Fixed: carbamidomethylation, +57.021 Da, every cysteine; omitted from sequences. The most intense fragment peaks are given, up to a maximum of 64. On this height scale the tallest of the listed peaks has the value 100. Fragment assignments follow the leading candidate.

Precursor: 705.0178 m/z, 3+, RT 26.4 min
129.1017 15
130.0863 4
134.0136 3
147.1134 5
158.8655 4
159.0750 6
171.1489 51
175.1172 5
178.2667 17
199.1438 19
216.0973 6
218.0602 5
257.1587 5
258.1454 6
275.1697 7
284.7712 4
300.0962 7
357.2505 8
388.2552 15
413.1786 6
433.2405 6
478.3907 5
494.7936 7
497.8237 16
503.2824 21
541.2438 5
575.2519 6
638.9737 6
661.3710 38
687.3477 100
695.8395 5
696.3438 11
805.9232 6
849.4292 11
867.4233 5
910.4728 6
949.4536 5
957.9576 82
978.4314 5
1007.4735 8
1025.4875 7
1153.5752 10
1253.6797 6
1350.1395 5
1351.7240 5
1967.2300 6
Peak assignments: y1-H2O = 129.1017 | y1-NH3 = 130.0863 | y1 = 147.1134 | a2 = 171.1489 | b2 = 199.1438 | y4 = 433.2405 | y17³⁺ = 638.9737 | y14²⁺ = 805.9232 | y15²⁺ = 849.4292 | y8 = 910.4728 | y17-NH3²⁺ = 949.4536 | y17²⁺ = 957.9576 | y9 = 1025.4875 | y10 = 1153.5752 | y12 = 1351.7240
Candidates: {"VVGCSCVVVKDYGKESQAK": 0.95}
Mods: only the fixed ones
Mass error: -1.3 ppm
Share of listed intensity explained: 40%
Bond coverage: 9 of 18
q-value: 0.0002
Protein's organism: Mus musculus
Precursor neutral mass: 2112.032 Da

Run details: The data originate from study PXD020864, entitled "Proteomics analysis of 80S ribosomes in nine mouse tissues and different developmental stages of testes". Taxonomy: Mus musculus. Sample conditions: material: liver; time: adult; extract: 80S ribosome (monosome) proteins. The protein sample was treated with trypsin for digestion. Instrument and fragmentation method: Orbitrap Fusion Lumos, HCD.